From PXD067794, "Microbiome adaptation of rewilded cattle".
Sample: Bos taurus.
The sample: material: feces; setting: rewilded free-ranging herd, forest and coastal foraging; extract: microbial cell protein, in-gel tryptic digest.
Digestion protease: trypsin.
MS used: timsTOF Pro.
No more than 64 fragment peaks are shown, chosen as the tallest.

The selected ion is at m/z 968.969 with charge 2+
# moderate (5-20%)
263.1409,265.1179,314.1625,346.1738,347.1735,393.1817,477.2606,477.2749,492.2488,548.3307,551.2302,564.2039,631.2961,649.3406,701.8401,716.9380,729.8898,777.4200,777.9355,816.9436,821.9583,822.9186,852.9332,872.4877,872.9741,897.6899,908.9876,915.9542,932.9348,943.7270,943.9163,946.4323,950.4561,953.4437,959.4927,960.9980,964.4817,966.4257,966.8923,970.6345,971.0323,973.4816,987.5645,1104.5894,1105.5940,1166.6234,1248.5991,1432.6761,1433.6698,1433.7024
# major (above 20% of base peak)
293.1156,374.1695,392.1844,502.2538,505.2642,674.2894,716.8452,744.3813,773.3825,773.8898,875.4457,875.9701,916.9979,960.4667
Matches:
  EYVLPSFEVQ[Deamidated]LEPEEK (prob. 65%)
Neutral mass: 1935.923 Da
Ion assignments: 392.1844 = b3, 505.2642 = b4, 502.2538 = y4, 293.1156 = b2, 716.8452 = y12(2+), 773.8898 = y13(2+) iso1, 374.1695 = b3-H2O, 744.3813 = y6, 773.3825 = y13(2+), 960.4667 = parent-NH3(2+), 631.2961 = y5, 265.1179 = a2, 822.9186 = y14(2+), 1248.5991 = y10, 1433.6698 = y12 iso1, 263.1409 = internal YV, 1432.6761 = y12